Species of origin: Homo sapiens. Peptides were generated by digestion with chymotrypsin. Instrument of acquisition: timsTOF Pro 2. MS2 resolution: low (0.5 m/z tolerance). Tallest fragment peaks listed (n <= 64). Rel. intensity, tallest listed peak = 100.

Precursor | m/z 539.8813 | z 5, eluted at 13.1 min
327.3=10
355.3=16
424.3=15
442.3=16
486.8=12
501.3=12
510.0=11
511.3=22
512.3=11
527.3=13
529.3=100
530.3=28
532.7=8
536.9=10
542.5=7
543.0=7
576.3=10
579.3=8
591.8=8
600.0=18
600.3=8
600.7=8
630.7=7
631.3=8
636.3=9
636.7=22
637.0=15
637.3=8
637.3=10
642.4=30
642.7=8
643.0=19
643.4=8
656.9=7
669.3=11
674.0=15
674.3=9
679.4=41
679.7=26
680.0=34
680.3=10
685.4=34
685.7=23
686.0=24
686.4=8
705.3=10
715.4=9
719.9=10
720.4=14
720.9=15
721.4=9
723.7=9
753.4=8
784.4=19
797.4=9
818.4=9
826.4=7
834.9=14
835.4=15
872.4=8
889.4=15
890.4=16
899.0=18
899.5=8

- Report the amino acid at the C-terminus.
  It is tyrosine (Y).

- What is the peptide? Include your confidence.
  {"RVVSSIEQKTEGAEKKQQMAREY": 0.99}

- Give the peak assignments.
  {"327.3": "a3", "355.3": "b3", "424.3": "b4-H2O", "442.3": "b4", "511.3": "b5-H2O", "529.3": "b5", "530.3": "b5+i", "642.4": "b6", "669.3": "y5", "685.4": "y17^3", "719.9": "y12^2", "753.4": "b7-H2O", "784.4": "y13^2", "797.4": "y6", "834.9": "y14^2", "899.0": "y15^2", "899.5": "b8"}

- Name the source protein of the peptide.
  14-3-3 protein zeta/delta (YWHAZ, P63104), residues 60 to 82.

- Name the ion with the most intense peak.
  That's b5 at m/z 529.3, in other words the first 5 residues (RVVSS), charge 1+.

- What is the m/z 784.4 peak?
  That peak, m/z 784.4, is y13^2: the last 13 residues (EGAEKKQQMAREY), charge 2+.

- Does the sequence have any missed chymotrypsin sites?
  There are none.